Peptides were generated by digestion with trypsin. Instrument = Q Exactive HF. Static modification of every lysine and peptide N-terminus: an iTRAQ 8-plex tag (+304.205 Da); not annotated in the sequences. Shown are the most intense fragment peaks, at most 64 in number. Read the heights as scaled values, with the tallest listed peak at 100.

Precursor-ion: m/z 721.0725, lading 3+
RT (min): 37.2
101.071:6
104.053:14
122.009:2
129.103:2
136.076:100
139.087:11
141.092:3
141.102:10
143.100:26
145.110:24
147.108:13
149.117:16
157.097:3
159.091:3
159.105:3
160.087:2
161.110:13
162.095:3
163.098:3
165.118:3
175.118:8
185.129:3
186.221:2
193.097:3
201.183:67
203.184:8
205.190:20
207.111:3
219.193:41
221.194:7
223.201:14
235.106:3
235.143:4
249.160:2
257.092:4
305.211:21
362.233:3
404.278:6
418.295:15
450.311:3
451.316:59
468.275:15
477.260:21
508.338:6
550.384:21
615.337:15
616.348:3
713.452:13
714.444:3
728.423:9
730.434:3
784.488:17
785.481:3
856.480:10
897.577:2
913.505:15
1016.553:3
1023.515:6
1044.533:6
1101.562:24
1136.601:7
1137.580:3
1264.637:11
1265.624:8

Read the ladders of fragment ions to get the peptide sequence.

Given a precursor m/z of 721.0725 and a charge of 3+, the neutral mass equals 2160.196 Da.

For the y series, read from the C-terminus and start from water plus a proton (19.018):
y1 451.316: +432.298 = K(+304.21)
y2 550.384: +99.068 = V
y3 713.452: +163.068 = Y
y4 784.488: +71.036 = A
y5 897.577: +113.089 = L/I
Delta mass, final y ion to intact peptide (MH+): 1263.63 = a stretch that the mass alone does not identify

Series: b; read from: N-terminus; start: a proton (1.007):
b1 468.275: +467.268 = Y with the terminal +304.21
b2 615.337: +147.062 = F
b3 728.423: +113.086 = L/I
b4 856.480: +128.057 = Q
b5 913.505: +57.025 = G
b6 1044.533: +131.028 = M
b7 1101.562: +57.029 = G
b8 1264.637: +163.075 = Y

This spectrum was matched to YFLQGMGYIAYVK, which has a computed mass of 2160.190 Da. The ladders do not distinguish L from I.

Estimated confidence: firm
Matched peaks: {"101.071": "Q immonium", "104.053": "M immonium", "136.076": "Y immonium", "185.129": "int(IA)", "207.111": "int(AY-CO)", "235.106": "int(AY)", "305.211": "intact tag", "451.316": "y1", "468.275": "b1", "550.384": "y2", "615.337": "b2", "616.348": "y8-NH3++", "713.452": "y3", "728.423": "b3", "784.488": "y4", "856.480": "b4", "897.577": "y5", "913.505": "b5", "1016.553": "a6", "1044.533": "b6", "1101.562": "b7", "1264.637": "b8"}